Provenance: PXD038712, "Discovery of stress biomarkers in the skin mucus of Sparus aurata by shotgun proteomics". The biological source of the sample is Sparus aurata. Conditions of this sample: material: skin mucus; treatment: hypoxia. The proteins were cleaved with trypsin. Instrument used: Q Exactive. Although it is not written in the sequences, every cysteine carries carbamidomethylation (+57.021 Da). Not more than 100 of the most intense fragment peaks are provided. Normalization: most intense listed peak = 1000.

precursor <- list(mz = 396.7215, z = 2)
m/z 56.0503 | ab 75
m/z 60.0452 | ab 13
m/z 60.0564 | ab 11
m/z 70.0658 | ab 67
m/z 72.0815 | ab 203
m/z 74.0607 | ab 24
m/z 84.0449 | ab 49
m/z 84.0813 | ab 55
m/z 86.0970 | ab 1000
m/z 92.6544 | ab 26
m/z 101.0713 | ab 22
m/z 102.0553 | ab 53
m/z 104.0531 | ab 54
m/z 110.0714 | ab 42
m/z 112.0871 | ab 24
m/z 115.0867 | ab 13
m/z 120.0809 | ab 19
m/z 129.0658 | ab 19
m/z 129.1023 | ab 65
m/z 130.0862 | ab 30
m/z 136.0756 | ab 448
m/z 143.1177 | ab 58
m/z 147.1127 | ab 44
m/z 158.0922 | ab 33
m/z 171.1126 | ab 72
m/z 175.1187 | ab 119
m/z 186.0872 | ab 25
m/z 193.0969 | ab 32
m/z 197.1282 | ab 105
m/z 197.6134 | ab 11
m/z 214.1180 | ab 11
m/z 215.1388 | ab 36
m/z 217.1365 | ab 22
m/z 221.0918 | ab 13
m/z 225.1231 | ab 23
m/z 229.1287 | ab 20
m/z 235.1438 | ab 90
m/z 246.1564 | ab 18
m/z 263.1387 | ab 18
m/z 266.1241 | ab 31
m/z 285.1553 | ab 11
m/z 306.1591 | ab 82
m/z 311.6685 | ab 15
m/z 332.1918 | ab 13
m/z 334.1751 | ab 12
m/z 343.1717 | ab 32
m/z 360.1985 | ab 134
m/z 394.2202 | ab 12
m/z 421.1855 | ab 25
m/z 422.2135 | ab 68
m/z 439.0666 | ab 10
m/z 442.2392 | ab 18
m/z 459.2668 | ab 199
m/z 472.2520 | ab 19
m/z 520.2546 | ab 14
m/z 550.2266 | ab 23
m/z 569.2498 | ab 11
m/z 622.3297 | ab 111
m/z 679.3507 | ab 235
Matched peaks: 72.0815 -> imm. V | 86.0970 -> imm. L/I | 112.0871 -> imm. R-NH3 | 136.0756 -> imm. Y | 143.1177 -> a2 | 158.0922 -> y1-NH3 | 171.1126 -> b2 | 175.1187 -> y1 | 186.0872 -> internal NA | 193.0969 -> internal GY-CO | 214.1180 -> internal VN | 221.0918 -> internal GY | 229.1287 -> y2-NH3 | 235.1438 -> internal YV-CO | 246.1564 -> y2 | 263.1387 -> internal YV | 285.1553 -> internal VNA | 311.6685 -> y5++ | 334.1751 -> b3 | 343.1717 -> y3-NH3 | 360.1985 -> y3 | 442.2392 -> y4-NH3 | 459.2668 -> y4 | 622.3297 -> y5 | 679.3507 -> y6
Candidate sequences: {"LGYVNAR": "almost certain, 99%"}
Mods: none | Calculated mass: 791.4290 Da | Precursor error: -0.7 ppm | Intensity explained: 71% | Cleavages seen: 6 of 6 | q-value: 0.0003 | Source protein: Thiosulfate sulfurtransferase like domain containing 1 (tstd1, A0A671WG43) | Residues: 98-104 | Protein's organism: Sparus aurata